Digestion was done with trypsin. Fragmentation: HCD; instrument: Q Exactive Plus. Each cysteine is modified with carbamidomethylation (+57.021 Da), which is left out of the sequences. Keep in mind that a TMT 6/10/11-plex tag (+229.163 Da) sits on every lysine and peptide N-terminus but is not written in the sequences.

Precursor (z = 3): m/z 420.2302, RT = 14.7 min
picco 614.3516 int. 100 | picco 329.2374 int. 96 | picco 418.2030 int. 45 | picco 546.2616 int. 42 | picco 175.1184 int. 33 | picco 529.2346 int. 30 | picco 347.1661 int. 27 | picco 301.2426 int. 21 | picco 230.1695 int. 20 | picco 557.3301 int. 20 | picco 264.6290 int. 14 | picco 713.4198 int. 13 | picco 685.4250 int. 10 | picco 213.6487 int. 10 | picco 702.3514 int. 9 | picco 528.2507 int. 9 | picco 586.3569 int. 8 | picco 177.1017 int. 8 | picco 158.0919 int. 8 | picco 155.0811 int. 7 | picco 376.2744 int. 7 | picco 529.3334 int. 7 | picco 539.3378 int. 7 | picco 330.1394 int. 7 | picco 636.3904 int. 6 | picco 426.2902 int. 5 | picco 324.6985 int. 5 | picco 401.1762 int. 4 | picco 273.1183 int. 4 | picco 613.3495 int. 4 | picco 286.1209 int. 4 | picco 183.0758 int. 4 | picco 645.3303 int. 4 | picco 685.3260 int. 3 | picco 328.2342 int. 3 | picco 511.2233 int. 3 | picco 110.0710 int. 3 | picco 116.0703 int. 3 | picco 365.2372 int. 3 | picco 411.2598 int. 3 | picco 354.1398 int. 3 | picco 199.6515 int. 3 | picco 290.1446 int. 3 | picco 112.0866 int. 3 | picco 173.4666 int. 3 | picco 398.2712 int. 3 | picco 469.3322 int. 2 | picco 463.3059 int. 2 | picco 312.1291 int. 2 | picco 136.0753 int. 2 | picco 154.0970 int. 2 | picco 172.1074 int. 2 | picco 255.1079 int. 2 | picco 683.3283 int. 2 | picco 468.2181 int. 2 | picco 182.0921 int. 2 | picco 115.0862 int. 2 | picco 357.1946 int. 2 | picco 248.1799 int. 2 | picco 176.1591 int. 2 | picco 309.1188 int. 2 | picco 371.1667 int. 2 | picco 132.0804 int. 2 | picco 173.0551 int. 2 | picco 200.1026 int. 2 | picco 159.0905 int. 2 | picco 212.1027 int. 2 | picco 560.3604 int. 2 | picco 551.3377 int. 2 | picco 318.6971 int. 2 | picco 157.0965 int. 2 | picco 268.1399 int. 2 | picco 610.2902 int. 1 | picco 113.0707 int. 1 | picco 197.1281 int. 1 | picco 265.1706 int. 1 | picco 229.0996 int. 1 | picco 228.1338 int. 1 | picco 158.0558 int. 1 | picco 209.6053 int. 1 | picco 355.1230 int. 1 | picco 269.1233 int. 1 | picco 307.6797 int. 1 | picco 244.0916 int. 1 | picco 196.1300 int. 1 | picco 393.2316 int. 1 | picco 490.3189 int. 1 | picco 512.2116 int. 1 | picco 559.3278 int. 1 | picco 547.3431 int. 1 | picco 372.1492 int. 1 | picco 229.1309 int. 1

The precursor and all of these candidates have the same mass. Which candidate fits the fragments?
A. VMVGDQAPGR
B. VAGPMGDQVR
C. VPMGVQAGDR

Answer: C
b and y ions with a match: 2 for A, 2 for B and 13 for C.

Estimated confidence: confident, 99%
Fragment assignments: 175.1184 y1 | 290.1446 y2 | 347.1661 y3 | 418.2030 y4 | 209.6053 y4^2 | 546.2616 y5 | 645.3303 y6 | 702.3514 y7 | 329.2374 b1 | 426.2902 b2 | 557.3301 b3 | 614.3516 b4 | 713.4198 b5 | 158.0919 y1-17 | 273.1183 y2-17 | 330.1394 y3-17 | 401.1762 y4-17 | 528.2507 y5-18 | 529.2346 y5-17 | 264.6290 y5-18^2 | 685.3260 y7-17 | 301.2426 a1 | 529.3334 a3 | 586.3569 a4 | 685.4250 a5 | 157.0965 GV internal | 172.1074 QA-28 internal | 173.0551 GD internal | 200.1026 QA internal | 228.1338 VQ internal | 229.0996 PM internal | 244.0916 AGD internal | 286.1209 PMG internal | 372.1492 QAGD internal | 112.0866 R-17 immonium | 230.1695 whole tag